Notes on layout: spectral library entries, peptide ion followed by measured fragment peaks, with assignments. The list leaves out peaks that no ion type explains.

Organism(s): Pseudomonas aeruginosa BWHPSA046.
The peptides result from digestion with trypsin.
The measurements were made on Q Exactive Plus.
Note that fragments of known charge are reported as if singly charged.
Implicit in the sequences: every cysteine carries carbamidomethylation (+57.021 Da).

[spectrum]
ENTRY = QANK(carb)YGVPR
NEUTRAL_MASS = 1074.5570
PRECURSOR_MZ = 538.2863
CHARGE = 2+
# mass,I,ion
84.045,10,Q-NH3 immonium
101.072,11,a1
136.076,7,Y immonium
172.108,16,a2
175.120,11,y1
182.093,17,b2-H2O
183.077,8,b2-NH3
200.103,12,b2
255.145,12,y2-NH3
272.172,67,y2
296.136,8,b3-H2O
297.119,24,b3-NH3
314.146,8,b3
371.241,8,y3
428.262,100,y4
468.220,10,b4-NH3
591.326,98,y5
745.395,11,y6-NH3
762.424,5,y6
859.441,13,y7-NH3
876.468,21,y7
Estimated confidence: 90%